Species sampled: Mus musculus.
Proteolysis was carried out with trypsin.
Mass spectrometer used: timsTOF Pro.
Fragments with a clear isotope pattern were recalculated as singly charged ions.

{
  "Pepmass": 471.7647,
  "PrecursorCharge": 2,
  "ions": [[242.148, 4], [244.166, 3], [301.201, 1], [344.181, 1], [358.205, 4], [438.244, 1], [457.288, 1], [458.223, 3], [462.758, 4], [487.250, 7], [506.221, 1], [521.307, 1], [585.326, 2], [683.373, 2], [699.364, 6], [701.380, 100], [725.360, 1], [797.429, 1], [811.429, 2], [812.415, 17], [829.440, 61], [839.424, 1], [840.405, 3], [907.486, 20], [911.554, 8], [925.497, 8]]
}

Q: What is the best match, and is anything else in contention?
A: IQK(hib)ENPK
Probability: 0.90

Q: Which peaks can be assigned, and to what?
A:
242.15,b2
244.17,y2
344.18,internal-K(hib)E
358.21,y3
458.22,internal-K(hib)EN
462.76,precursor-H2O 2+
487.25,y4
585.33,b4
683.37,y5-H2O
699.36,b5
701.38,y5
811.43,y6-H2O
812.42,y6-NH3
829.44,y6

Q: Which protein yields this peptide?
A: CDGSH iron-sulfur domain-containing protein 2 (Cisd2, Q9CQB5), residues 75 to 81.

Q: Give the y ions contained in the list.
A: y2, y3, y4, y5 and y6.

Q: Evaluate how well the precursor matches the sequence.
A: Calculated m/z 471.7664 implies an error of -3.5 ppm.

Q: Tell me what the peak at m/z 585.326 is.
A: The peak at m/z 585.326 belongs to b4, i.e. the first 4 residues (IQKE), charge 1+.